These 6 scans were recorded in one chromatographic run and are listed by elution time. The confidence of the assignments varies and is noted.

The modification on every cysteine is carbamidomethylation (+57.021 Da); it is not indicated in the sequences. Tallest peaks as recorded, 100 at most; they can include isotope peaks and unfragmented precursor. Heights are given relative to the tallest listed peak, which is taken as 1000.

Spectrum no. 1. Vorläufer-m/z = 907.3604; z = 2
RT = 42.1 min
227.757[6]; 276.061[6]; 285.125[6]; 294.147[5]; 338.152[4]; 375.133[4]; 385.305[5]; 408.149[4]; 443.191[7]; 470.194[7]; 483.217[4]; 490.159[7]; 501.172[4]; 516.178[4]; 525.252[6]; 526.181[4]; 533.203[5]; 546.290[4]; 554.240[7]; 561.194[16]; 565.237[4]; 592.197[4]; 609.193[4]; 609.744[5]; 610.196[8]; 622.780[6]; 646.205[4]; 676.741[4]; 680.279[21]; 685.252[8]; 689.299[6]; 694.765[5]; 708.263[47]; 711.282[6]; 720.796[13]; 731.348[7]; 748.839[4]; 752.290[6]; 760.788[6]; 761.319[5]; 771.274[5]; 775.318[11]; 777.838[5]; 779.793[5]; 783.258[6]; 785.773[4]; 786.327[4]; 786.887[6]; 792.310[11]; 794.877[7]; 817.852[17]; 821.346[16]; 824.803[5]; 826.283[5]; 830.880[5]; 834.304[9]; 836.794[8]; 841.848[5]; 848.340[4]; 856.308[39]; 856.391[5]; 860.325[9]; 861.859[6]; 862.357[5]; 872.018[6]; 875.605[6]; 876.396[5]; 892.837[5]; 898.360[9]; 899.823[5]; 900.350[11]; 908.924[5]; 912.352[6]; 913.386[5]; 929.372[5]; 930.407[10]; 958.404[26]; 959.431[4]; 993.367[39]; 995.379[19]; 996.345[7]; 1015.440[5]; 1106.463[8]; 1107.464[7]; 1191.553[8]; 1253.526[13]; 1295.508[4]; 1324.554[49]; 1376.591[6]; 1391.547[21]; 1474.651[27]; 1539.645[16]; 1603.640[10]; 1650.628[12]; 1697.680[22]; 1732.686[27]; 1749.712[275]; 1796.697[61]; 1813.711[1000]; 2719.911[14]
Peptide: DCVDAFLHCCNQM(ox)K 0.90
Chemical formula: C72H112N22O25S4 | Cleavages seen: 9 of 13 | Observed mass: 1812.706 Da | Stretches of unproven order: D1-C2, C9-Q12
Explained peaks: b2 (276.061); y2 (294.147); b3 (375.133); b4 (490.159); a5 (533.203); b5 (561.194); b6 (708.263); y11-H2O++ (711.282); b12++ (760.788); y12-NH3++ (761.319); y6-CH4SO (792.310); b7 (821.346); b13++ (834.304); y6 (856.308); y7-CH4SO (929.372); a8 (930.407); b8 (958.404); y7 (993.367); y9 (1253.526); y10 (1324.554); y12-CH4SO (1474.651); precursor (1813.711)

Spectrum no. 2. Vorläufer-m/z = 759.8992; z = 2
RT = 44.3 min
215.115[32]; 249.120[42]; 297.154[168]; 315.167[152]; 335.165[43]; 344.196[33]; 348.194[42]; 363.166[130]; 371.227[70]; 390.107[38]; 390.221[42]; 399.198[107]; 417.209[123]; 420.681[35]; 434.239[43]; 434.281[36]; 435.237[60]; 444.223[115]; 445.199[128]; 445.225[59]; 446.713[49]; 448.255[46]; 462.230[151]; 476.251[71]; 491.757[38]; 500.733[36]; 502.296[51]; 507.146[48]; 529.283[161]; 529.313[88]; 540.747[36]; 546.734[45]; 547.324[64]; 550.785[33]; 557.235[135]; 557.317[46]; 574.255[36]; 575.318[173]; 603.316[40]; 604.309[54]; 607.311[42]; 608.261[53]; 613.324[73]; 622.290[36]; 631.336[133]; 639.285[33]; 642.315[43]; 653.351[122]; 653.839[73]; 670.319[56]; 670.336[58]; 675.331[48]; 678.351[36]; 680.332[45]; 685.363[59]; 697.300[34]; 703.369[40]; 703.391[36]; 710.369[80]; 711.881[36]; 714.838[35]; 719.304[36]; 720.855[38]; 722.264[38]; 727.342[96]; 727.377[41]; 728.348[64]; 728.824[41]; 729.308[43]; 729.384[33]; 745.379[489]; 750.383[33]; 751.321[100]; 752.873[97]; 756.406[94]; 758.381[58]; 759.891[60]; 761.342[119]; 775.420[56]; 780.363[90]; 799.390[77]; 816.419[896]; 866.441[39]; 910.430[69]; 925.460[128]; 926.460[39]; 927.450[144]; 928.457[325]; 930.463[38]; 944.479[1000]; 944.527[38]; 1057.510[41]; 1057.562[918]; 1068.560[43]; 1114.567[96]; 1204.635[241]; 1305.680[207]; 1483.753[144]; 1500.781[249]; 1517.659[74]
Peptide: VNTFIQANENQLK 0.99
Chemical formula: C66H107N19O22 | Cleavages seen: 9 of 12 | Observed mass: 1517.784 Da | Stretches of unproven order: N10-K13
Explained peaks: b3-H2O (297.154); b3 (315.167); NTF internal (363.166); y3-NH3 (371.227); a4 (434.239); b4-H2O (444.223); b4-NH3 (445.199); b4-H2O 13C (445.225); b4 (462.230); NTFI internal (476.251); y4 (502.296); y9++ (529.283); a5 (547.324); b5-H2O (557.317); b5 (575.318); y5-H2O (613.324); y5 (631.336); y11++ (653.351); b6-H2O (685.363); b6 (703.369); y12++ (710.369); y6-H2O (727.377); y6 (745.379); b7-H2O (756.406); y7-NH3 (799.390); y7 (816.419); y8-NH3 (927.450); y8 (944.479); y9 (1057.562); y10 (1204.635); y11 (1305.680)

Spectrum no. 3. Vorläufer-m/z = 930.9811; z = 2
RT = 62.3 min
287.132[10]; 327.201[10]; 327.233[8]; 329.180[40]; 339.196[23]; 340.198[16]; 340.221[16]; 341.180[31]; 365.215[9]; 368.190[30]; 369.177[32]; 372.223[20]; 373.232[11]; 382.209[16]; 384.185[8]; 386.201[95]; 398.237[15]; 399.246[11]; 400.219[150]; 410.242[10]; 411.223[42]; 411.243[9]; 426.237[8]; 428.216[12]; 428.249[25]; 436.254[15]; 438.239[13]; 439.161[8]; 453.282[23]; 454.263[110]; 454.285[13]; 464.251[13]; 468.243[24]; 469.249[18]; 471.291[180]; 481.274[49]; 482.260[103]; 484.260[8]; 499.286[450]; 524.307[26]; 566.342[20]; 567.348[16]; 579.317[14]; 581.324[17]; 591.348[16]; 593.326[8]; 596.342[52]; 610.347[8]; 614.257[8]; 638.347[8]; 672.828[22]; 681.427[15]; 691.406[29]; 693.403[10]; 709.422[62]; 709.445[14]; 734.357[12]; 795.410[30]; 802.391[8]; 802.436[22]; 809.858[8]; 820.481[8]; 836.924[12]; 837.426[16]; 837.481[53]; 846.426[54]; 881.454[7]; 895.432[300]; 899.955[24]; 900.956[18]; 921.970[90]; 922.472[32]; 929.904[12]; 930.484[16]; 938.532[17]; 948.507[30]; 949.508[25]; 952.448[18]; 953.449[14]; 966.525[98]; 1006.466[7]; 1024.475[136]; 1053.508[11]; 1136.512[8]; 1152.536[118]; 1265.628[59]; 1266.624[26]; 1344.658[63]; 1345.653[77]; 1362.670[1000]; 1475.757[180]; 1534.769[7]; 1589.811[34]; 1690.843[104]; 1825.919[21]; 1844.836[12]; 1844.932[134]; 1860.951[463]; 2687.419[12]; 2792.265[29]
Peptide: SSKPVPIQEEKQGFMR 0.80; SSPKVPIQEEKQGFMR 0.10
Observed mass: 1859.948 Da
Explained peaks (first sequence): EKQ-H2O internal (368.190); a4 (372.223); b4-H2O (382.209); EKQ internal (386.201); b4 (400.219); b8-H2O++ (410.242); PIQE internal (468.243); a5 (471.291); b5-H2O (481.274); b5-NH3 (482.260); b5 (499.286); b6-NH3 (579.317); b6 (596.342); y11-H2O++ (672.828); a7 (681.427); b7-H2O (691.406); b7 (709.422); b8 (837.481); y7 (895.432); precursor-H2O++ (921.970); precursor-H2O++ 13C (922.472); a9 (938.532); b9-H2O (948.507); b9-H2O 13C (949.508); b9 (966.525); y8-H2O (1006.466); y8 (1024.475); y9 (1152.536); y10 (1265.628); y10 13C (1266.624); y11-H2O (1344.658); y11-NH3 (1345.653); y11 (1362.670); precursor (1860.951)

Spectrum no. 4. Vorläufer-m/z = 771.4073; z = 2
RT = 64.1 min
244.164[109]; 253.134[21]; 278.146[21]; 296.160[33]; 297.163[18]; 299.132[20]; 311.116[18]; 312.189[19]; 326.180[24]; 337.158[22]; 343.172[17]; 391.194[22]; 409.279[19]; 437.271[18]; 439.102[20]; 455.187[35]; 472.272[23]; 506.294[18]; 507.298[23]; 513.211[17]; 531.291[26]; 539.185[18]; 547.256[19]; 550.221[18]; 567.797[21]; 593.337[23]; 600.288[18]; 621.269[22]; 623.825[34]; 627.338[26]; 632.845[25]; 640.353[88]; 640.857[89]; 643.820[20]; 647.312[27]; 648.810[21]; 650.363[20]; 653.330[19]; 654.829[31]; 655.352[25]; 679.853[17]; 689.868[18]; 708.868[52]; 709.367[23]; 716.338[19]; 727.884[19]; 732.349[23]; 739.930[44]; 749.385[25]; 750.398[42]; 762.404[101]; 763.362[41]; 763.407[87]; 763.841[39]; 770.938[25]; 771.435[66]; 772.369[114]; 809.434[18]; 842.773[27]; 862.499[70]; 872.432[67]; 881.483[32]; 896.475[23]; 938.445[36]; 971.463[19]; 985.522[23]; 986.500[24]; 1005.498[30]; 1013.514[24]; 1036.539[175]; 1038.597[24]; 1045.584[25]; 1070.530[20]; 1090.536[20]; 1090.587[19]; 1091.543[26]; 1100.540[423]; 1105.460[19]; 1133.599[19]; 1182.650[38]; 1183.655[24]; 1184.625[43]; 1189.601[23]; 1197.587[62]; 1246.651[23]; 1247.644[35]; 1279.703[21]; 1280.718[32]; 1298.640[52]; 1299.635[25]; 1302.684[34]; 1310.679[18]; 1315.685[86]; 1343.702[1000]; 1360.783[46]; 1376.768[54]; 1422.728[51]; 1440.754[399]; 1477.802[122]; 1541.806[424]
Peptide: TPPPLM(ox)NGFVLDPK 0.99
Chemical formula: C71H112N16O20S | Cleavages seen: 8 of 13 | Observed mass: 1540.800 Da | Stretches of unproven order: P4-L5, N7-F9, L11-D12, P13-K14
Explained peaks: y2 (244.164); b3-H2O (278.146); b3 (296.160); y4 (472.272); b5 (506.294); y11++ (623.825); b6 (653.330); precursor-H2O++ (762.404); b9 (971.463); b10 (1070.530); y11-CH4SO (1182.650); y11-CH4SO 13C (1183.655); y11 (1246.651); y11 13C (1247.644); y12-CH4SO (1279.703); b12 (1298.640); b12 13C (1299.635); y12 (1343.702); y13-H2O (1422.728); y13 (1440.754); precursor (1541.806)

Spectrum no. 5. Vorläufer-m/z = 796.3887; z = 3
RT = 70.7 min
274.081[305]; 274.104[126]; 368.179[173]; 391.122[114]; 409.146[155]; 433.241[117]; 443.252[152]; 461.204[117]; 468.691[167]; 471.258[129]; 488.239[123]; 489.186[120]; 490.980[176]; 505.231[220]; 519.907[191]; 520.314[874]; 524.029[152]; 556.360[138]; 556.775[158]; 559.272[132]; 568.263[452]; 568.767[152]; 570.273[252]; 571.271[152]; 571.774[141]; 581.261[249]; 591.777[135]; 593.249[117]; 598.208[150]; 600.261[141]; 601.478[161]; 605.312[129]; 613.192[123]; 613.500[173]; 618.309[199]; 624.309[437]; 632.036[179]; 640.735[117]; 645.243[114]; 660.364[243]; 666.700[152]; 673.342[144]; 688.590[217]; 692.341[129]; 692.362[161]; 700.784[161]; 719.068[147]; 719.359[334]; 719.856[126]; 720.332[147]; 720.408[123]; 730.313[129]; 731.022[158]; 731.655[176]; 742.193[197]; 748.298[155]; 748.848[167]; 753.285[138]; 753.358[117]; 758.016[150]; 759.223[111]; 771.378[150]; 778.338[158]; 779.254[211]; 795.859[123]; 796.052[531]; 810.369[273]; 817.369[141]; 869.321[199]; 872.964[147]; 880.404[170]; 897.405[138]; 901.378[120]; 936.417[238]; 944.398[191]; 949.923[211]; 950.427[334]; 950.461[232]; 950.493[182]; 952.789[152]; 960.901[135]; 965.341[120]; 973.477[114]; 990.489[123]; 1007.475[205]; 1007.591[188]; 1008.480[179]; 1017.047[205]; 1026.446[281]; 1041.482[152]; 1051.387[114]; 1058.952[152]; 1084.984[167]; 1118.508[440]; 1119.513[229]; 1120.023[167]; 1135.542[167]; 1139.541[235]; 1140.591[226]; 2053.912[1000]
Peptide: HIIMEEGSEILQGEEGDPYLK 0.99
Chemical formula: C104H163N25O37S | Cleavages seen: 11 of 20 | Observed mass: 2386.144 Da | Stretches of unproven order: H1-E5, G16-D17, P18-K21
Explained peaks: EGS internal (274.104); b6-H2O++ (368.179); SEIL internal (443.252); y4 (520.314); y10-H2O++ (559.272); y10++ (568.263); y10++ 13C (568.767); b10++ (570.273); y5-NH3 (618.309); b5 (624.309); y6 (692.362); b13++ (719.359); b13++ 13C (719.856); b6 (753.358); b7 (810.369); b8 (897.405); y8 (950.461); y9 (1007.475); y9 13C (1008.480); b9 (1026.446); y10-NH3 (1118.508); y10-NH3 13C (1119.513); y10 (1135.542); b10 (1139.541)

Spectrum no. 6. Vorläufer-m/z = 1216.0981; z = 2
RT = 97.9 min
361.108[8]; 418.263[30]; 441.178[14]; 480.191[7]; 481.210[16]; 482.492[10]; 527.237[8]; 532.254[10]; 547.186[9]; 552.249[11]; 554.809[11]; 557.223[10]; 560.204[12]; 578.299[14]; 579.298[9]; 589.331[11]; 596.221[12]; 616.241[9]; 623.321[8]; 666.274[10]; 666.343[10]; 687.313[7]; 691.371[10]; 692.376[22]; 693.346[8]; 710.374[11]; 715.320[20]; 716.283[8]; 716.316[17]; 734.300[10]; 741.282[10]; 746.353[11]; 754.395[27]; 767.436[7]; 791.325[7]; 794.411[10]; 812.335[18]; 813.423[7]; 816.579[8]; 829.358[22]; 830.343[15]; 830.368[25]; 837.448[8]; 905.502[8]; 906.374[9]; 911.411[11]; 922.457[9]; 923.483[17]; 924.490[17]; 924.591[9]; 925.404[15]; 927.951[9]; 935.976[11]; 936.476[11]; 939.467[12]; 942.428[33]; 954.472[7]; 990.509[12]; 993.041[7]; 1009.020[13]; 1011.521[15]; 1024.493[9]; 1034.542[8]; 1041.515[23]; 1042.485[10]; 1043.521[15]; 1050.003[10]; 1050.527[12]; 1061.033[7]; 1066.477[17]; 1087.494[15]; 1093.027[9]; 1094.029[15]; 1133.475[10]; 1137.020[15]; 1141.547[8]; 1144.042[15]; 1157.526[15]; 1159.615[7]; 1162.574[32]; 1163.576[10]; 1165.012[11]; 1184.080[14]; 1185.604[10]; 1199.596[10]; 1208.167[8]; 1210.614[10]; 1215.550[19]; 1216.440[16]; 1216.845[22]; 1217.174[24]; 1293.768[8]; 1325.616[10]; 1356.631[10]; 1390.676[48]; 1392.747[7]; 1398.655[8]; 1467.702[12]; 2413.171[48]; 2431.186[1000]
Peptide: VFSM(ox)AYNIVDIEENVLCSALK 0.99
Chemical formula: C107H171N25O35S2 | Cleavages seen: 12 of 20 | Observed mass: 2430.182 Da | Stretches of unproven order: V1-F2, S3-M4, D10-I11, E13-V15, S18-K21
Explained peaks: y4 (418.263); b4 (481.210); b5 (552.249); y5 (578.299); y5 13C (579.298); a6 (687.313); y6 (691.371); b6 (715.320); b7-NH3 (812.335); b7 (829.358); b8-NH3 (925.404); b8 (942.428); b9-NH3 (1024.493); b9 (1041.515); y19-CH4SO++ (1061.033); y19++ (1093.027); y10 (1162.574); y10 13C (1163.576); y12 (1390.676); b12 (1398.655); precursor (2431.186)

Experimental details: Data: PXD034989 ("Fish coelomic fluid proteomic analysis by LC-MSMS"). Enzyme: trypsin. Instrument: timsTOF Pro.